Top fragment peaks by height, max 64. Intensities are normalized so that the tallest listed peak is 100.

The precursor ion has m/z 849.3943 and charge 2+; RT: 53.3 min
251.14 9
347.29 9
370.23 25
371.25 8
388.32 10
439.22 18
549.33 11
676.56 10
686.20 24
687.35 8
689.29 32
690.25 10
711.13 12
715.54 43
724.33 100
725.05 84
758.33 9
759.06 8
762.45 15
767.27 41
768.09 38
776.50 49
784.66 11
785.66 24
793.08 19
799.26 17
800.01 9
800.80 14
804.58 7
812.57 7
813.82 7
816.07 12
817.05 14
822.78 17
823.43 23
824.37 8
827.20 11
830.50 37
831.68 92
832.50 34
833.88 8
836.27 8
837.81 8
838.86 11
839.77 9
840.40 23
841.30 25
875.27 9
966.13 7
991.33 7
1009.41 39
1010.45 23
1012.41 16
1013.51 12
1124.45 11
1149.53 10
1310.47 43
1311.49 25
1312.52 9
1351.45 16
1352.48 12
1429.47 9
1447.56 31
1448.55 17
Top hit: IHHGEDWHHSDSIK
Confidence in the match: almost certain
Modifications: none
Theoretical neutral mass: 1696.7706 Da
Intensity explained: 48%
Cleavages seen: 10 of 13
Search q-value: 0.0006
Source protein: Bet v I/Major latex protein domain-containing protein (KIW84_044611, A0A9D5AW54)
Position in protein: 43-56
Residues the ladder does not order: G4-E5, S10-D11, S12-I13
Peak annotations:
- y3, 347.29
- y5, 549.33
- y6, 686.20
- y7, 823.43
- y8, 1009.41
- y9, 1124.45
- y11, 1310.47
- y12, 1447.56
- y12 2+, 724.33
- y13 2+, 793.08
- b2, 251.14
- b6, 689.29
- b7, 875.27
- b8, 1012.41
- b9, 1149.53
- b11, 1351.45
- b13 2+, 776.50
- y8-H2O, 991.33
- b3-H2O, 370.23
- prec-H2O 2+, 840.40
- b3-H2O isotope, 371.25
- y6 isotope, 687.35
- b6 isotope, 690.25
- y7 isotope, 824.37
- y8 isotope, 1010.45
- b8 isotope, 1013.51
- y11 isotope, 1311.49
- b11 isotope, 1352.48
- y12 isotope, 1448.55

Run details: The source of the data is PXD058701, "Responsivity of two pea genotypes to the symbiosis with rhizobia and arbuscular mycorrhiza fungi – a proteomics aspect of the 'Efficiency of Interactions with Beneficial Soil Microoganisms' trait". Derived from Lathyrus oleraceus. Sample details: strain: k-3358 (low responsive); material: root; treatment: Rhizobium leguminosarum bv. viciae RCAM 1026 + arbuscular mycorrhizal fungi; time: 4 weeks growth; medium: non-sterile soil. Proteolysis: trypsin. The instrument in this experiment was LTQ Orbitrap; ions were fragmented by CID. Fragment m/z values are accurate only to about 0.5.